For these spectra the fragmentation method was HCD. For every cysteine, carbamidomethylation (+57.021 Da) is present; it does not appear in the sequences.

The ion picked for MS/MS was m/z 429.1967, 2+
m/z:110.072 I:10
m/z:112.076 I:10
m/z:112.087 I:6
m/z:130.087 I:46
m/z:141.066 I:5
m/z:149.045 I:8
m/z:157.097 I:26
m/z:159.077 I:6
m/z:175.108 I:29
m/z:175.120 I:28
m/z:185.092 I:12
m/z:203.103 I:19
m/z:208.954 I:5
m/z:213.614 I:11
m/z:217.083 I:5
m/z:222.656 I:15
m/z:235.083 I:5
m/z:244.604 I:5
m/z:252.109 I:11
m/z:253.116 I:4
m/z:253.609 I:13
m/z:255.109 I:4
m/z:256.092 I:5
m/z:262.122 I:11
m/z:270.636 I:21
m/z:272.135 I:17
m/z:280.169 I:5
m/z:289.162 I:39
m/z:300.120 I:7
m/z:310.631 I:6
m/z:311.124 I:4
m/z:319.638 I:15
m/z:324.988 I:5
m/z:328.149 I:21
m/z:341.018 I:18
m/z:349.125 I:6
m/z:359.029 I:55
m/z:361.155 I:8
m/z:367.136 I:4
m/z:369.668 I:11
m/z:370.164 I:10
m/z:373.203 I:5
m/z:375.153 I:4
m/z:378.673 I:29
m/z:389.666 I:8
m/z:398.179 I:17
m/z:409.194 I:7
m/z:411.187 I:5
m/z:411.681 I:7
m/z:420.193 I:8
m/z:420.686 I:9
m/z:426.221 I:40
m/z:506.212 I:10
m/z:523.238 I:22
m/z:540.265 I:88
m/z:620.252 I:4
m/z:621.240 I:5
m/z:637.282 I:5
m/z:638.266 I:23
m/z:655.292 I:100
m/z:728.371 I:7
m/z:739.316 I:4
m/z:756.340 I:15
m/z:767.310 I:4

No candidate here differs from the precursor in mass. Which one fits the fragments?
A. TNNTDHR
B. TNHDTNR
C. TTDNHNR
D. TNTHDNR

Best fit: C

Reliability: 0.99
Ions assigned: 175.120 -> y1, 289.162 -> y2, 426.221 -> y3, 540.265 -> y4, 270.636 -> y4++, 655.292 -> y5, 328.149 -> y5++, 756.340 -> y6, 378.673 -> y6++, 203.103 -> b2, 272.135 -> y2-NH3, 409.194 -> y3-NH3, 523.238 -> y4-NH3, 262.122 -> y4-NH3++, 637.282 -> y5-H2O, 638.266 -> y5-NH3, 319.638 -> y5-NH3++, 739.316 -> y6-NH3, 369.668 -> y6-H2O++, 370.164 -> y6-NH3++, 185.092 -> b2-H2O, 300.120 -> b3-H2O, 175.108 -> a2, 420.193 -> precursor-H2O++, 420.686 -> precursor-NH3++, 217.083 -> int TD, 252.109 -> int NH, 367.136 -> int DNH, 110.072 -> imm H, 112.087 -> imm R-NH3